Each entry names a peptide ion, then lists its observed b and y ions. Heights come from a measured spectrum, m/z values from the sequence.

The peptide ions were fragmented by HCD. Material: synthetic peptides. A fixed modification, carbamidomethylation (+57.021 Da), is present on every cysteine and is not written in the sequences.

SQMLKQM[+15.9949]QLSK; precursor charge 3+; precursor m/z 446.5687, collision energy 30
1) (147.113, 223) "y1"
2) (216.098, 884) "b2"
3) (234.145, 447) "y2"
4) (347.138, 72) "b3"
5) (347.229, 139) "y3"
6) (439.742, 659) "y7^2"
7) (475.287, 73) "y4"
8) (496.284, 600) "y8^2"
9) (561.804, 1000) "y9^2"
10) (622.323, 163) "y5"
11) (750.381, 424) "y6"
12) (878.476, 328) "y7"
13) (991.560, 63) "y8"

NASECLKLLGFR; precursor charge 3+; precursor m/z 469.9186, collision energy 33
1) (161.597, 7) "y2^2"
2) (175.119, 184) "y1"
3) (186.087, 189) "b2"
4) (246.650, 30) "y4^2"
5) (273.119, 8) "b3"
6) (303.192, 18) "y5^2"
7) (322.187, 66) "y2"
8) (367.240, 102) "y6^2"
9) (379.209, 1000) "y3"
10) (402.162, 9) "b4"
11) (423.782, 66) "y7^2"
12) (492.293, 913) "y4"
13) (503.797, 524) "y8^2"
14) (568.318, 273) "y9^2"
15) (605.377, 924) "y5"
16) (611.834, 896) "y10^2"
17) (617.318, 29) "b11^2"
18) (647.353, 316) "y11^2"
19) (733.472, 531) "y6"
20) (846.556, 279) "y7"
21) (1006.587, 178) "y8"
22) (1135.629, 16) "y9"

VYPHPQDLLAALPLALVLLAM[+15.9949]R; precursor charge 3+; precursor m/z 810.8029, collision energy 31
1) (175.119, 370) "y1"
2) (263.139, 88) "b2"
3) (322.154, 112) "y2"
4) (393.191, 356) "y3"
5) (497.251, 82) "b4"
6) (506.276, 430) "y4"
7) (532.282, 248) "b9^2"
8) (556.847, 284) "y10^2"
9) (567.801, 307) "b10^2"
10) (603.319, 272) "b11^2"
11) (619.360, 545) "y5"
12) (659.861, 240) "b12^2"
13) (708.388, 96) "b13^2"
14) (718.428, 470) "y6"
15) (800.448, 243) "b15^2"
16) (831.512, 409) "y7"
17) (837.389, 132) "b7"
18) (902.549, 376) "y8"
19) (950.473, 175) "b8"
20) (1015.633, 128) "y9"
21) (1063.557, 273) "b9"
22) (1112.686, 994) "y10"
23) (1134.594, 344) "b10"
24) (1205.631, 1000) "b11"
25) (1318.715, 778) "b12"

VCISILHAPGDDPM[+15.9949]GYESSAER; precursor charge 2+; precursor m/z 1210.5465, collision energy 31
1) (175.119, 164) "y1"
2) (260.106, 189) "b2"
3) (460.222, 199) "b4"
4) (549.263, 162) "y5"
5) (573.307, 168) "b5"
6) (823.449, 532) "b7"
7) (867.855, 279) "y16^2"
8) (894.487, 957) "b8"
9) (1142.478, 1000) "y10"
10) (1278.615, 448) "b12"
11) (1526.606, 768) "y14"
12) (1597.643, 385) "y15"

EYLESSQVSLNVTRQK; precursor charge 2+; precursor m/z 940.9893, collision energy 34
1) (147.113, 56) "y1"
2) (275.171, 44) "y2"
3) (293.113, 727) "b2"
4) (406.197, 210) "b3"
5) (431.272, 111) "y3"
6) (532.320, 245) "y4"
7) (535.240, 94) "b4"
8) (586.841, 21) "y10^2"
9) (622.272, 35) "b5"
10) (630.357, 52) "y11^2"
11) (631.389, 138) "y5"
12) (673.873, 86) "y12^2"
13) (709.304, 26) "b6"
14) (738.394, 94) "y13^2"
15) (745.432, 335) "y6"
16) (794.936, 114) "y14^2"
17) (837.362, 36) "b7"
18) (858.516, 208) "y7"
19) (876.468, 61) "y15^2"
20) (936.431, 27) "b8"
21) (945.548, 1000) "y8"
22) (1044.616, 508) "y9"
23) (1172.675, 261) "y10"
24) (1259.707, 462) "y11"
25) (1346.739, 643) "y12"
26) (1475.781, 371) "y13"
27) (1588.865, 122) "y14"
28) (1606.807, 28) "b14"

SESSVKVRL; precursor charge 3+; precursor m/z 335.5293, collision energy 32
1) (132.102, 218) "y1"
2) (217.082, 95) "b2"
3) (258.187, 41) "y4^2"
4) (288.203, 141) "y2"
5) (307.721, 92) "y5^2"
6) (351.237, 96) "y6^2"
7) (387.271, 576) "y3"
8) (394.753, 193) "y7^2"
9) (459.274, 28) "y8^2"
10) (515.366, 1000) "y4"
11) (614.435, 325) "y5"
12) (701.467, 213) "y6"
13) (788.499, 52) "y7"

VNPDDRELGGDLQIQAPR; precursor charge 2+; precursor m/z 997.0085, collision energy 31
1) (175.119, 39) "y1"
2) (214.119, 16) "b2"
3) (272.172, 104) "y2"
4) (343.209, 70) "y3"
5) (471.267, 64) "y4"
6) (584.352, 22) "y5"
7) (697.326, 24) "b6"
8) (705.336, 40) "b13^2"
9) (712.410, 22) "y6"
10) (726.900, 655) "y13^2"
11) (784.413, 1000) "y14^2"
12) (825.494, 499) "y7"
13) (826.369, 32) "b7"
14) (861.426, 16) "b16^2"
15) (890.453, 164) "y16^2"
16) (939.453, 74) "b8"
17) (940.521, 17) "y8"
18) (947.474, 18) "y17^2"
19) (1054.564, 123) "y10"
20) (1167.648, 83) "y11"
21) (1168.523, 347) "b11"
22) (1296.691, 82) "y12"
23) (1409.666, 18) "b13"
24) (1650.808, 23) "b15"

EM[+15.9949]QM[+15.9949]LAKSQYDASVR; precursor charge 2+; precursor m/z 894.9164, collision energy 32
1) (175.119, 182) "y1"
2) (274.187, 40) "y2"
3) (277.085, 46) "b2"
4) (361.219, 58) "y3"
5) (405.144, 49) "b3"
6) (432.257, 674) "y4"
7) (547.283, 104) "y5"
8) (552.179, 32) "b4"
9) (692.848, 48) "y12^2"
10) (710.347, 149) "y6"
11) (756.877, 95) "y13^2"
12) (830.395, 228) "y14^2"
13) (838.405, 181) "y7"
14) (925.437, 1000) "y8"
15) (1053.532, 639) "y9"
16) (1124.569, 667) "y10"
17) (1237.654, 228) "y11"

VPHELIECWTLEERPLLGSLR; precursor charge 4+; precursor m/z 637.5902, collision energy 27
1) (175.119, 19) "y1"
2) (197.128, 16) "b2"
3) (334.187, 10) "b3"
4) (378.242, 5) "y7^2"
5) (409.724, 18) "b7^2"
6) (428.254, 38) "y11^3"
7) (432.257, 33) "y4"
8) (456.293, 35) "y8^2"
9) (461.937, 22) "y12^3"
10) (463.230, 21) "b4"
11) (489.739, 50) "b8^2"
12) (520.814, 176) "y9^2"
13) (523.963, 21) "y13^3"
14) (545.341, 17) "y5"
15) (576.314, 87) "b5"
16) (577.307, 70) "y14^3"
17) (582.779, 43) "b9^2"
18) (585.336, 571) "y10^2"
19) (620.321, 13) "y15^3"
20) (641.878, 810) "y11^2"
21) (689.398, 102) "b6"
22) (692.401, 1000) "y12^2"
23) (755.477, 30) "y7"
24) (784.411, 11) "y19^3"
25) (785.441, 355) "y13^2"
26) (818.441, 115) "b7"
27) (865.456, 114) "y14^2"
28) (896.938, 7) "b14^2"
29) (929.978, 36) "y15^2"
30) (978.471, 146) "b8"
31) (1002.006, 5) "b16^2"
32) (1164.551, 24) "b9"
33) (1265.598, 15) "b10"